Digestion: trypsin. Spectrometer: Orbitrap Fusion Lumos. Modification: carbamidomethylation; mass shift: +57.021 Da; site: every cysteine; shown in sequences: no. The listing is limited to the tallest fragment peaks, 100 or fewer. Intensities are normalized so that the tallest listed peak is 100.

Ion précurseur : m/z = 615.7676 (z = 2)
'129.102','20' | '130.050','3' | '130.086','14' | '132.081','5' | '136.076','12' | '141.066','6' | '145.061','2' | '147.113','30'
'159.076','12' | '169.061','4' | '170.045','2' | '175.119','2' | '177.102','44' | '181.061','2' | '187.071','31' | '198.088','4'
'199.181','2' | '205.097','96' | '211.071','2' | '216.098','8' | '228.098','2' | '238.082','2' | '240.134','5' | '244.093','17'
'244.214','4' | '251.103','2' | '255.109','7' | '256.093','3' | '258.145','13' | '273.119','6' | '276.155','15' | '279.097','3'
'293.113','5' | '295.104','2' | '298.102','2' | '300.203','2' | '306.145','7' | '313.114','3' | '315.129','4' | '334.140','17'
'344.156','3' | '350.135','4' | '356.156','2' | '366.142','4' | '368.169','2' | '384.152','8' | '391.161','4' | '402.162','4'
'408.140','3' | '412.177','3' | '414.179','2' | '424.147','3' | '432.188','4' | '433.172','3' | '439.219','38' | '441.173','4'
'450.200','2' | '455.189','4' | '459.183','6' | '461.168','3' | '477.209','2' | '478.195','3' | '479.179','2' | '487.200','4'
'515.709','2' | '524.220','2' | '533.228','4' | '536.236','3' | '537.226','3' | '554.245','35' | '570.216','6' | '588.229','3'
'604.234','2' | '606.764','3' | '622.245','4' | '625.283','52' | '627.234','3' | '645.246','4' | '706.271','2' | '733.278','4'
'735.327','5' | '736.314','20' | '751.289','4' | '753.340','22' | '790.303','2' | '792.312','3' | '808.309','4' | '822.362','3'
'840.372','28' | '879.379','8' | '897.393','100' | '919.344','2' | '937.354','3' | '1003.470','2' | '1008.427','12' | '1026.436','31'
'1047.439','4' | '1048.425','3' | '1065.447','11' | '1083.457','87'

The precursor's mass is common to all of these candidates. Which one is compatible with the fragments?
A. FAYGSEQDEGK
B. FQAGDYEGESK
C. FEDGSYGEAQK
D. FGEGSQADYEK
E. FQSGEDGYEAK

D fits best. Per candidate, the matched b and y ions number 2 for A, 4 for B, 2 for C, 15 for D and 3 for E.

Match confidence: 99%
What each peak is:
ion	m/z
y1-H2O	129.102
y1-NH3	130.086
imm Y	136.076
internal-GS	145.061
y1	147.113
internal-GE-CO	159.076
internal-GE-H2O	169.061
a2	177.102
internal-GE	187.071
internal-SQ-H2O	198.088
b2	205.097
internal-SQ	216.098
internal-GEG	244.093
internal-DY-CO	251.103
internal-GSQ-H2O	255.109
y2-H2O	258.145
internal-GSQ	273.119
y2	276.155
internal-DY	279.097
internal-YE	293.113
a3	306.145
internal-QAD	315.129
b3	334.140
internal-GSQA	344.156
internal-ADY	350.135
y6-H2O 2+	368.169
b4	391.161
internal-EGSQ	402.162
internal-DYE	408.140
y7-NH3 2+	412.177
y3	439.219
a5	450.200
b5	478.195
internal-ADYE	479.179
y10-H2O 2+	533.228
y4-H2O	536.236
y4	554.245
precursor-H2O 2+	606.764
y5	625.283
y6-H2O	735.327
y6-NH3	736.314
y6	753.340
b8	792.312
y7-H2O	822.362
y7	840.372
y8-H2O	879.379
y8	897.393
y9-H2O	1008.427
y9	1026.436
y10-H2O	1065.447
y10	1083.457